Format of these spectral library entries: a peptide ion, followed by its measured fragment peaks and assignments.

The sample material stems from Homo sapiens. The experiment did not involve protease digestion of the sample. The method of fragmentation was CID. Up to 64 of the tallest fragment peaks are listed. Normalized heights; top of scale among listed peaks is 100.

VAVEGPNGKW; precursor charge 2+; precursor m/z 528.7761
186.63; I=12
205.09; I=19 [y1]
237.73; I=15
242.70; I=14
260.04; I=13
260.80; I=13
286.95; I=12
293.91; I=15
298.17; I=15
313.32; I=14
323.68; I=13
326.05; I=13
327.00; I=13
369.43; I=13
399.22; I=39 [b4]
437.09; I=13
443.73; I=64 [y8^2]
464.26; I=18
490.67; I=13
504.49; I=13
519.77; I=28 [prec-18^2]
520.83; I=36
564.29; I=15
564.53; I=16
601.31; I=26 [y5]
613.92; I=16
644.36; I=40
644.88; I=17
658.33; I=100 [y6]
686.03; I=15
724.36; I=20 [b8]
770.39; I=14
787.37; I=59 [y7]
852.45; I=33 [b9]
886.44; I=62 [y8]
P(correct): 0.99

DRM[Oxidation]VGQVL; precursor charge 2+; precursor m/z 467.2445
231.17; I=9 [y2]
285.16; I=2 [VGQ internal]
349.67; I=1
352.16; I=4 [b6^2]
358.67; I=2
369.70; I=4
379.19; I=3
387.70; I=27
392.69; I=3 [b7-18^2]
393.18; I=16 [b7-17^2]
401.70; I=100 [b7^2]
406.83; I=1
416.25; I=4 [y4]
419.17; I=2 [b3]
426.24; I=1
444.24; I=4
449.72; I=2
458.24; I=18 [prec-18^2]
458.73; I=7 [prec-17^2]
460.93; I=7
461.26; I=3
500.77; I=1
515.32; I=1 [y5]
518.24; I=8 [b4]
553.28; I=2
575.27; I=2 [b5]
585.82; I=6
586.32; I=6
635.35; I=7
682.47; I=1
703.32; I=26 [b6]
716.35; I=2
802.39; I=17 [b7]
803.40; I=2
P(correct): 0.99

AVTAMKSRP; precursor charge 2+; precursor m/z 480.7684
162.31; I=3
171.11; I=6 [b2]
182.25; I=3
193.40; I=3
205.70; I=3
222.72; I=3
243.06; I=3
244.16; I=3
248.35; I=3
254.15; I=4 [b3-18]
265.10; I=3
309.67; I=7 [y5^2]
310.70; I=4
325.19; I=8 [b4-18]
339.14; I=4
343.20; I=5 [b4]
345.19; I=11 [b7^2]
359.20; I=25 [y3]
362.07; I=3
386.71; I=4 [y7-18^2]
386.86; I=15
395.72; I=100 [y7^2]
402.87; I=12
404.87; I=6
414.23; I=8 [b8-18^2]
420.83; I=4
420.88; I=7
423.24; I=65 [b8^2]
432.24; I=16
445.25; I=13 [y8^2]
462.87; I=3
463.25; I=4
471.76; I=35 [prec-18^2]
487.30; I=13 [y4]
587.98; I=4
588.65; I=3
589.14; I=3
602.33; I=3 [b6]
616.99; I=3
618.34; I=21 [y5]
619.35; I=9
626.78; I=3
656.69; I=4
689.38; I=18 [b7]
750.22; I=4
790.42; I=23 [y7]
899.70; I=4
942.04; I=3
P(correct): 0.99